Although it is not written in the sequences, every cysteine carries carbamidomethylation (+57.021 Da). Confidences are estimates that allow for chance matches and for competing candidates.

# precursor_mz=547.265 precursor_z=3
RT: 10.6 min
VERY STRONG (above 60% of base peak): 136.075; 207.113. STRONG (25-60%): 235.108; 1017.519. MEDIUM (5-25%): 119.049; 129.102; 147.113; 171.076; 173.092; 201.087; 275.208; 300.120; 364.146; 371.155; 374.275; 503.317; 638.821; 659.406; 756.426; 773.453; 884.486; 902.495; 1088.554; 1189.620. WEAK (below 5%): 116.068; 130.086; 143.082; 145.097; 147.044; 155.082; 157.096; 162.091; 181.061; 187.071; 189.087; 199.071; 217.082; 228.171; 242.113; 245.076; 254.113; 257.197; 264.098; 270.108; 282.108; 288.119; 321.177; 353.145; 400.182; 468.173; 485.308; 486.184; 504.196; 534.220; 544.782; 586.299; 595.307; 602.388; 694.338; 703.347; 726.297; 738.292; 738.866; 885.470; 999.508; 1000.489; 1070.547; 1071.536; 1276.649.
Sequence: YAESTADENGVEVKK, 99%
Molecular formula: C69H110N18O28 | Theoretical neutral mass: 1638.7737 Da | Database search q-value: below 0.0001 | Protein match: FACT complex subunit (SMACR_03231, A0A8S8ZZT4) | Residues: 329-343 | Organism: Sordaria macrospora
Peak labels:
y1+ 147.11
y2+ 275.21
y3+ 374.28
y4+ 503.32
y5+ 602.39
y6+ 659.41
y7+ 773.45
y8+ 902.50
y9+ 1017.52
y10+ 1088.55
y10++ 544.78
y11+ 1189.62
y11++ 595.31
y12+ 1276.65
y12++ 638.82
y13++ 703.35
y14++ 738.87
b2+ 235.11
b3+ 364.15
b7+ 738.29
y1-H2O+ 129.10
y1-NH3+ 130.09
y2-H2O+ 257.20
y4-H2O+ 485.31
y7-NH3+ 756.43
y8-H2O+ 884.49
y8-NH3+ 885.47
y9-H2O+ 999.51
y9-NH3+ 1000.49
y10-H2O+ 1070.55
y10-NH3+ 1071.54
y11-H2O++ 586.30
y13-H2O++ 694.34
b5-H2O+ 534.22
a2+ 207.11
int TA-CO 145.10
int TA-H2O 155.08
int GV 157.10
int ST-H2O 171.08
int TA 173.09
int AD 187.07
int ST 189.09
int ES-H2O 199.07
int AE 201.09
int ES 217.08
int VK 228.17
int DE 245.08
int AES-H2O 270.11
int AES 288.12
int ENGV 400.18
Y immonium 136.08

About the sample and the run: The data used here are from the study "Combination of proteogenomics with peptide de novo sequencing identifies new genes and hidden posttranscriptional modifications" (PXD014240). Species of origin: Sordaria macrospora. Protease for the digest: trypsin.